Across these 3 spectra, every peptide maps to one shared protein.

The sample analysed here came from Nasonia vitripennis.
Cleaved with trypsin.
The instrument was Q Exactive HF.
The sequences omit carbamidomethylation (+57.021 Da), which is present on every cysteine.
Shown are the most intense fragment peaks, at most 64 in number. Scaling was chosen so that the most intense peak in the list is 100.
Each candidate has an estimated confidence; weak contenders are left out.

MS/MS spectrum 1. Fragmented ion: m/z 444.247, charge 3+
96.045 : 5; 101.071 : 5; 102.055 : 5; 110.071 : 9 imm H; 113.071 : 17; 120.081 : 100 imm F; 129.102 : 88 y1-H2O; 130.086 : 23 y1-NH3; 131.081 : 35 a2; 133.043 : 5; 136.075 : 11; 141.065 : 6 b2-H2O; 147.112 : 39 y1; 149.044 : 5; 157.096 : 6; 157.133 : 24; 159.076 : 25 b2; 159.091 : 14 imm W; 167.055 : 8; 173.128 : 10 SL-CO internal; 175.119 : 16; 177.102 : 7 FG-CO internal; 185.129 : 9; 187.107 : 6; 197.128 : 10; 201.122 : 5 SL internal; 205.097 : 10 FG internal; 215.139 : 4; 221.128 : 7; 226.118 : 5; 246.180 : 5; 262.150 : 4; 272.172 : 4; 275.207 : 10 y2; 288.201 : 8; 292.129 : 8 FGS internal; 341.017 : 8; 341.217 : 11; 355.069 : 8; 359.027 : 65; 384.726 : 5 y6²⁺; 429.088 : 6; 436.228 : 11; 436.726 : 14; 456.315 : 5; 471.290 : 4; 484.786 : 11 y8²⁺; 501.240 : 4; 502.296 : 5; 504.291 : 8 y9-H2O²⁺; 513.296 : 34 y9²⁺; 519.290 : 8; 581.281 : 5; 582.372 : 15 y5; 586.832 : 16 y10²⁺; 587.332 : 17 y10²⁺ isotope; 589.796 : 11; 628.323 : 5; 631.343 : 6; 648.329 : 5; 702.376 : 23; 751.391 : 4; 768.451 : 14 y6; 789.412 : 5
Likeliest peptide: GTFGSLWHGIKK (0.99)

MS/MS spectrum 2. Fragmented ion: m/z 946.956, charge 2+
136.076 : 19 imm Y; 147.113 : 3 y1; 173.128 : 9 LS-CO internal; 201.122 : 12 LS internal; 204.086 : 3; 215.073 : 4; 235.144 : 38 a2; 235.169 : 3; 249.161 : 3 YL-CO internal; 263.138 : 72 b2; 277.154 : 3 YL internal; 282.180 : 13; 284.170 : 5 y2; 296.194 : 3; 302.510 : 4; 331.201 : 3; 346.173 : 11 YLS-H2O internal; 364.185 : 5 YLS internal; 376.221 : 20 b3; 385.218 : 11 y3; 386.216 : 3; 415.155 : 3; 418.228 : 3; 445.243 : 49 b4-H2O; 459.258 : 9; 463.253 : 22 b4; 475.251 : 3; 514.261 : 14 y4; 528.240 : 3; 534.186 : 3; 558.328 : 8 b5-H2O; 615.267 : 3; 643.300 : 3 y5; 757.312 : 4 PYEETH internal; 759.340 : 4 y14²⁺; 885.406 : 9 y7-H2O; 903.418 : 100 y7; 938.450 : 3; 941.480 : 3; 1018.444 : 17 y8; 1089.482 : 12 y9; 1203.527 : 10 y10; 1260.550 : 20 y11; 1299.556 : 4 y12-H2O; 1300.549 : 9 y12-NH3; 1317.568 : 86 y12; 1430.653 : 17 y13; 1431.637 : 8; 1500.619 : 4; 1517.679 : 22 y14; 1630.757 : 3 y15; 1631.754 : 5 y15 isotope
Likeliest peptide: VYLSIGGNADPYEETHK (0.99)

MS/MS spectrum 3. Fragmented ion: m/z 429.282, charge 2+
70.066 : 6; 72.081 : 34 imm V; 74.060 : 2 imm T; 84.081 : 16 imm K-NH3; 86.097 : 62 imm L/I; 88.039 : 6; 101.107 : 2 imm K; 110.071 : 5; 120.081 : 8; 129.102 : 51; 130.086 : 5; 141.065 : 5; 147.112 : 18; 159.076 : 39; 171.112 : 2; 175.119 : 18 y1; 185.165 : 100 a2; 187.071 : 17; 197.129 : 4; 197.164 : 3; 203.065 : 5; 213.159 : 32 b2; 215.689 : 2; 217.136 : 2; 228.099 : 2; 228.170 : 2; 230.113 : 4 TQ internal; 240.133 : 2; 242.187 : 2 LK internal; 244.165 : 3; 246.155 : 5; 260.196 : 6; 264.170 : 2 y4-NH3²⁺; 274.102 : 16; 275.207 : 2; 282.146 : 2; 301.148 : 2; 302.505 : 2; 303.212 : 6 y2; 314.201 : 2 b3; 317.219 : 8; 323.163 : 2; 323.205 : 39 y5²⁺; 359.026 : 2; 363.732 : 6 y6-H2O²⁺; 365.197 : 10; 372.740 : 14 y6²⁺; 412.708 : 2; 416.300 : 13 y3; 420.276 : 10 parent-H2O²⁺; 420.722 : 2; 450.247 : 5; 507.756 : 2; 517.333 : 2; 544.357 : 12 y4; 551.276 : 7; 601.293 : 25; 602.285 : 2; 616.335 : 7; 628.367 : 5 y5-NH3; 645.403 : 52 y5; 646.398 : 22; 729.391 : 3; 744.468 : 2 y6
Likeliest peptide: LVTQLKR (0.99)

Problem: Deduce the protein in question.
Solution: GH18 domain-containing protein (100115837, A0A7M7G1W5).

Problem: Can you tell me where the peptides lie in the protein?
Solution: LVTQLKR (95-101), VYLSIGGNADPYEETHK (108-124), GTFGSLWHGIKK (170-181).

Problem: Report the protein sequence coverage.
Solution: Of 437 residues, they cover 36 (8%).